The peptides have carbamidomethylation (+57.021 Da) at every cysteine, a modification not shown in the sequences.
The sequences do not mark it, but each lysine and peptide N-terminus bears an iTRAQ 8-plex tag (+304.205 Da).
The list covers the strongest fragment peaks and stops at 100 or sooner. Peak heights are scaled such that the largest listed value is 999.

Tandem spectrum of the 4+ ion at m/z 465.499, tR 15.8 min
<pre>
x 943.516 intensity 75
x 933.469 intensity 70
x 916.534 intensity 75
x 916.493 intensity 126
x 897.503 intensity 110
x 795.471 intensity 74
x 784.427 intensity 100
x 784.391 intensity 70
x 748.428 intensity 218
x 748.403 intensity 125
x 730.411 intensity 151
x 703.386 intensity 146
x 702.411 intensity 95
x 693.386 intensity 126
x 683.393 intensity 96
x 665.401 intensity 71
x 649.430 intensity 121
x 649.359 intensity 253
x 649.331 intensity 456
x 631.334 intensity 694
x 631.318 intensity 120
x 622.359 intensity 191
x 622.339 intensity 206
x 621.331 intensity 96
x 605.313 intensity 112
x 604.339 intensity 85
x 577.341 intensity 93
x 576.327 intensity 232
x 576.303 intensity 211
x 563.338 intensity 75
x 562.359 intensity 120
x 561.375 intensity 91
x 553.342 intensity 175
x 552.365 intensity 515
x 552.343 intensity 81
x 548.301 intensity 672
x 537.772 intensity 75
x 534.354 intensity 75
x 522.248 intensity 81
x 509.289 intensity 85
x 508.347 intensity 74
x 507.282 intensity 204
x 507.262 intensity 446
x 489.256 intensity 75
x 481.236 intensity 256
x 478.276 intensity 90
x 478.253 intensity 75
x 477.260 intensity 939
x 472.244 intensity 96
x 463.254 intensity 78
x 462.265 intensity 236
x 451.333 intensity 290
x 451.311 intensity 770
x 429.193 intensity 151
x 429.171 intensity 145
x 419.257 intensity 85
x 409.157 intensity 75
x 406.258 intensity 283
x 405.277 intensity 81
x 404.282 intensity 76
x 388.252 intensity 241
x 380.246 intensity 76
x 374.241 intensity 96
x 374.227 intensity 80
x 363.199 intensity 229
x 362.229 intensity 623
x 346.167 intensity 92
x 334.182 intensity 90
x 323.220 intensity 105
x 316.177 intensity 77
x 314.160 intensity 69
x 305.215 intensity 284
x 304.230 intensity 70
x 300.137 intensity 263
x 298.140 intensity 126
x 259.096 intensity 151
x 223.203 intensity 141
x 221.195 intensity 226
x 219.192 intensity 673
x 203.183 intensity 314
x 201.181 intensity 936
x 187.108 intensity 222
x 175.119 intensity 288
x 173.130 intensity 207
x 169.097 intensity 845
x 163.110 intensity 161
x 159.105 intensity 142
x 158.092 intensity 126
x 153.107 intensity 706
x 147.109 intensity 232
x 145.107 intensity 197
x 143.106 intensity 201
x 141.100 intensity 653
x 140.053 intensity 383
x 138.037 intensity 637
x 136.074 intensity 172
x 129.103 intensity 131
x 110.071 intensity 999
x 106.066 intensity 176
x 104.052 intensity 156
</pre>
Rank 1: GN[+0.9840]ATVPAMEMTK
Reliability: 99%
Monoisotopic mass: 1857.9790 Da | Matched intensity: 26% | Bonds covered: 9 of 11 | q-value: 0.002 | Residues whose order the peaks leave open: P6-A7, M8-E9
Assignments: 477.260 is b2, 451.311 is y1, 631.334 is b4-H2O, 548.301 is b3, 362.229 is b1, 552.365 is y2, 649.331 is b4, 300.137 is internal PAM, 104.052 is immonium M, 730.411 is b5-H2O, 916.493 is b7, 748.403 is b5, 472.244 is y5 2+, 683.393 is y3, 534.354 is y2-H2O, 665.401 is y3-H2O

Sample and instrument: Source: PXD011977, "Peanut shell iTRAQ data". The origin of the sample is Arachis hypogaea. Sample details: run type: fraction series; material: shell; extract: high-pH reversed-phase peptide fraction; itraq channels: mixed treatment conditions. For digestion, trypsin was used. Instrument: TripleTOF 5600.